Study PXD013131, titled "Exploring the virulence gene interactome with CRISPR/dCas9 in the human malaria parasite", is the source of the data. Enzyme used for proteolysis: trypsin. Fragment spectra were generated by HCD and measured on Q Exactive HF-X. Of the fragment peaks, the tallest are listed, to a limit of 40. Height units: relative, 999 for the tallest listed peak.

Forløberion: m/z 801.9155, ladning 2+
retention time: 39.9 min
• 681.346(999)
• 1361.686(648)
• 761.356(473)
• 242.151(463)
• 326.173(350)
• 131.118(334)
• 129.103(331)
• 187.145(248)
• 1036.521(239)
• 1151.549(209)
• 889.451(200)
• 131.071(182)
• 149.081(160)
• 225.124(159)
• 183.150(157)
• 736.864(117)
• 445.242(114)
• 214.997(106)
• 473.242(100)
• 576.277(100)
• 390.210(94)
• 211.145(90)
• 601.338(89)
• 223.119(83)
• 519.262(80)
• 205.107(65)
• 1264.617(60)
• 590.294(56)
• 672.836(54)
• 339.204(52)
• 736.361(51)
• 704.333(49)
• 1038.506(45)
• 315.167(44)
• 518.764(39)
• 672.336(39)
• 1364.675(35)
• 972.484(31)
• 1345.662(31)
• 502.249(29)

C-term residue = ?
Arginine, written R.

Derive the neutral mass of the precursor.
1601.816 Da, the result of (m/z minus 1.00728) times 2.

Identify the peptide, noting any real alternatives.
LQPLDFKGNAEQSR
Confidence in the match: firm, 99%

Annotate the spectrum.
183.150 int(PL-CO); 211.145 int(PL); 225.124 b2-NH3+; 242.151 b2+; 326.173 int(PLD); 339.204 b3+; 390.210 y3+; 473.242 int(PLDF); 518.764 y9++; 576.277 y10++; 590.294 y5+; 601.338 int(PLDFK); 672.336 y12-H2O++; 672.836 y12-NH3++; 681.346 y12++; 704.333 y6+; 736.864 y13-NH3++; 761.356 y7+; 889.451 y8+; 1036.521 y9+; 1151.549 y10+; 1361.686 y12+

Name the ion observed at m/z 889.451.
m/z 889.451, ion y8+, the last 8 residues (KGNAEQSR), charge 1+.

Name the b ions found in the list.
b2 and b3.

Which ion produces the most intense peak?
The signal at m/z 681.346 corresponds to y12++, namely the last 12 residues (PLDFKGNAEQSR), charge 2+.

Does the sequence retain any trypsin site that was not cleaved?
Count: 1. Location: after K7.